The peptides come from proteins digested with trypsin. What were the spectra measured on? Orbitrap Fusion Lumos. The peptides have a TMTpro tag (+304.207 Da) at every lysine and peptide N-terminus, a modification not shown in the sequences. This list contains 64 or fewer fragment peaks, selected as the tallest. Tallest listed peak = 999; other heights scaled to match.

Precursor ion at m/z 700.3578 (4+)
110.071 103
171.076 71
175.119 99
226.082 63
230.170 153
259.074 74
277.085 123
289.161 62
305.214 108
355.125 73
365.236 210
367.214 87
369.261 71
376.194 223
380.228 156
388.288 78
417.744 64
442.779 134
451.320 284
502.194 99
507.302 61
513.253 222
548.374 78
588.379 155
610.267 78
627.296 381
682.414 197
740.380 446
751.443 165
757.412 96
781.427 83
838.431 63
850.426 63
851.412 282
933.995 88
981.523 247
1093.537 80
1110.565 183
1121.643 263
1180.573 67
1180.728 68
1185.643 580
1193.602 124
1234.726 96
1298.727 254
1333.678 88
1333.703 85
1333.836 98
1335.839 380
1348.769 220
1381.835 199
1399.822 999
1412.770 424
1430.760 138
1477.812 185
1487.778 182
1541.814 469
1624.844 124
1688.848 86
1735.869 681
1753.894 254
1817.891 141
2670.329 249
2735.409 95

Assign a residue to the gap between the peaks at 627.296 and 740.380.
The peaks are 113.084 apart, matching leucine or isoleucine (L/I) with residue mass 113.084.

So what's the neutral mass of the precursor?
Evaluating 4 × (m/z − 1.00728) gives 2797.402 Da.

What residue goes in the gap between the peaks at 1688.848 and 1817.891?
Between the peaks lies a gap of 129.043, matching glutamate (E), for which the residue mass is 129.043.

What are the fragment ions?
175.119 [y1 +R]; 289.161 [y2 +N]; 376.194 [y3 +S]; 513.253 [y4 +H]; 627.296 [y5 +N]; 740.380 [y6 +L]; 981.523 [y8 +IQ]; 1110.565 [y9 +E]; 369.261 [b1^2+ +K]; 442.779 [b2^2+ +M[Oxidation]]; 507.302 [b3^2+ +E]; 1185.643 [b5 +GD]; 1298.727 [b6 +L]; 1412.770 [b7 +N]; 1541.814 [b8 +E]; 1688.848 [b9 +M[Oxidation]]; 1817.891 [b10 +E]; 610.267 [y5-NH3]; 850.426 [y7-H2O]; 851.412 [y7-NH3]; 1093.537 [y9-NH3]; 1193.602 [y10-CH4SO]; 1121.643 [b5-CH4SO]; 1234.726 [b6-CH4SO]; 1348.769 [b7-CH4SO]; 1477.812 [b8-CH4SO]; 1624.844 [b9-CH4SO]; 1753.894 [b10-CH4SO]; 110.071 [imm H]; 305.214 [tag ion]

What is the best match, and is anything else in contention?
- KM[Oxidation]EGDLNEM[Oxidation]EIQLNHSNR [99%]

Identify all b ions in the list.
b1, b2, b3, b5, b6, b7, b8, b9 and b10.

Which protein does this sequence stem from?
Myosin-2 (Myh2, G3UW82), residues 1624 to 1641; number of other genes with the same peptide: 1.

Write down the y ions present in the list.
y1, y2, y3, y4, y5, y6, y8 and y9.

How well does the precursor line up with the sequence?
Against the calculated m/z of 700.3569, the error is +1.3 ppm.